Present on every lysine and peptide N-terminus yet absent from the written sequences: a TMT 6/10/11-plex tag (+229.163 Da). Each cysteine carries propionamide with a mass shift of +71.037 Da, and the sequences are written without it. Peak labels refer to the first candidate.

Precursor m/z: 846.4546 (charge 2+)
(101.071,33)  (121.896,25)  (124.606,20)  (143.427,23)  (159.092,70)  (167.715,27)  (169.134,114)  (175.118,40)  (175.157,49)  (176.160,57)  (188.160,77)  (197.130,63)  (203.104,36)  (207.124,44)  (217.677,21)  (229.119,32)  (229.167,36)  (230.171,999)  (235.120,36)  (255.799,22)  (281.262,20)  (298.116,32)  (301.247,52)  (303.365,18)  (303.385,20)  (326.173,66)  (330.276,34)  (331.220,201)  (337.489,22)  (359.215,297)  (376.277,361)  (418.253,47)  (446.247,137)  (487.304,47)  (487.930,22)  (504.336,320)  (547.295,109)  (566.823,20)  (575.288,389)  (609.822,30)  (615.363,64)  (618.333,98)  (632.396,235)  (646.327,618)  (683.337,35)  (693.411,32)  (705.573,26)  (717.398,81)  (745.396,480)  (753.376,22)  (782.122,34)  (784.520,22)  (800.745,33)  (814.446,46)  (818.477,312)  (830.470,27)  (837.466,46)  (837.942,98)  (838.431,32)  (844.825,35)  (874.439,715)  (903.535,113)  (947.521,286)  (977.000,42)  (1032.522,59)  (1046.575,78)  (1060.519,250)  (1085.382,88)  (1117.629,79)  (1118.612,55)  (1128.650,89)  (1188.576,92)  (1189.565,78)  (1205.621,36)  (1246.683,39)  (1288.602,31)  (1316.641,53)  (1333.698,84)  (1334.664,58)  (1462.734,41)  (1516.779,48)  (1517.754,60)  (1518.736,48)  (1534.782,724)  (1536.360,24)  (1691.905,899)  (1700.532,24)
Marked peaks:
101.071,Imm-Q
159.092,Imm-W
229.119,int(VE)
230.171,cleaved tag
331.220,a1
359.215,b1
376.277,y1
418.253,a2
446.247,b2
487.304,y2-NH3
504.336,y2
547.295,a3
575.288,b3
615.363,y3-NH3
618.333,a4
632.396,y3
646.327,b4
717.398,a5
745.396,b5
818.477,y4
837.942,precursor-NH3++
874.439,b6
947.521,y5
1032.522,a7
1046.575,y6
1060.519,b7
1117.629,y7
1188.576,b8
1316.641,b9
1333.698,y9
1691.905,precursor
Peptide: ESEAVEWQQK
Posterior probability: 99%
Mods: only the fixed ones | Formula: C69[13C]8H120N16[15N]2O24 | Mass error: +0.9 ppm | Intensity explained: 72% | Cleavages seen: 9 of 9 | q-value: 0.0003 | From protein: Moesin (Msn, P26041) | Protein positions: 439-448 | Protein's organism: Mus musculus | Neutral mass: 1690.895 Da | Stretches of unproven order: none

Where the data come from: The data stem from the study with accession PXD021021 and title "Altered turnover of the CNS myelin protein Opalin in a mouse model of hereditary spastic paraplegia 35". Origin (species): Mus musculus. Recorded for this sample: material: brain myelin; mixed conditions: wild type and FA2H knockout at 6, 13 and 17 months. Protease used: trypsin. The spectra were recorded on LTQ Orbitrap Velos. Fragment m/z values are singly charged equivalents where a charge could be assigned, and as recorded otherwise.